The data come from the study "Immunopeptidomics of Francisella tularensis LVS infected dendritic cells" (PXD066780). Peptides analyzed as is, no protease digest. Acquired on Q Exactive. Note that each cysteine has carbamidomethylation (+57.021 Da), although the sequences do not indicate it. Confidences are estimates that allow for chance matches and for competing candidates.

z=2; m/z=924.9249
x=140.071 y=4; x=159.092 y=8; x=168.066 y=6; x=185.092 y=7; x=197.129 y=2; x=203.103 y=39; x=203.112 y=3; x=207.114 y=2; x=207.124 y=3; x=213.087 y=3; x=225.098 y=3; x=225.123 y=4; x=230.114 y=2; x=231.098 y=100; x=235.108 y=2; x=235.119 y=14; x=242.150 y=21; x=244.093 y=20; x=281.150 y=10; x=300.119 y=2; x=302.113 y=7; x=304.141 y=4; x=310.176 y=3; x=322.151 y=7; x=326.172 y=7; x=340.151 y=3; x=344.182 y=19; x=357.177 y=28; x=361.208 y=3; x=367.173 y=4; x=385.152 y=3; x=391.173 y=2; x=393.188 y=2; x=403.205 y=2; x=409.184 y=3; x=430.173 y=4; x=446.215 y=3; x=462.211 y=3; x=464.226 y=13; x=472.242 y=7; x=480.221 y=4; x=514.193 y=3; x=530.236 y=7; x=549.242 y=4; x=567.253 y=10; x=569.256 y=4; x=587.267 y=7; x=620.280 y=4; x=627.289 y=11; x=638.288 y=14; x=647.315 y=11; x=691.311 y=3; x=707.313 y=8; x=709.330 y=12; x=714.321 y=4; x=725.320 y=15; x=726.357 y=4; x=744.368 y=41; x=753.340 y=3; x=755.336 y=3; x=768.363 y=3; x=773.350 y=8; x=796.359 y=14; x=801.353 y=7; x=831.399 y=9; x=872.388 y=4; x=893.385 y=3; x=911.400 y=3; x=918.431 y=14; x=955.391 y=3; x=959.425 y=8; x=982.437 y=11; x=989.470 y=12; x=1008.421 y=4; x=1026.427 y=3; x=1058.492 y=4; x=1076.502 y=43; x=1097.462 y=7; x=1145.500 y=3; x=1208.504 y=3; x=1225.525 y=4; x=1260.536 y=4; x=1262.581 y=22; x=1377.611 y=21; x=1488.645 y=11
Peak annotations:
  281.150 y2 +YV
  647.315 y6
  744.368 y7 +P
  831.399 y8 +S
  918.431 y9 +S
  989.470 y10 +A
  1076.502 y11 +S
  1262.581 y12 +W
  1377.611 y13 +D
  753.340 y14^2 +Q
  231.098 b2 +TE
  344.182 b3 +I
  472.242 b4 +Q
  587.267 b5 +D
  773.350 b6 +W
  726.357 y7-H2O
  1058.492 y11-H2O
  1488.645 y14-NH3
  213.087 b2-H2O
  326.172 b3-H2O
  569.256 b5-H2O
  755.336 b6-H2O
  203.103 a2
  185.092 int. SP
  207.114 int. AY-CO
  207.124 int. PH-CO
  225.098 int. HS
  230.114 int. SAA
  235.108 int. AY
  235.119 int. PH
  242.150 int. IQ
  244.093 int. QD
  302.113 int. DW
  304.141 int. SPH-H2O
  322.151 int. SPH
  357.177 int. IQD
  367.173 int. HSAA
  393.188 int. PHSA
  409.184 int. SSPH
  430.173 int. QDW
  464.226 int. PHSAA
  627.289 int. PHSAAY
  159.092 imm(W)
Peptide: TEIQDWSASSPHSAAYV
Estimated probability: 0.99
Alternative assignments: none
Formula: C81H117N21O29 | Calculated monoisotopic mass: 1847.8326 Da | Cleavages seen: 11 of 16 | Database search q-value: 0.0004 | Protein: E3 ubiquitin-protein ligase MIB1 (Mib1, Q80SY4) | Residues: 179-195 | Organism: Mus musculus | Neutral mass: 1847.835 Da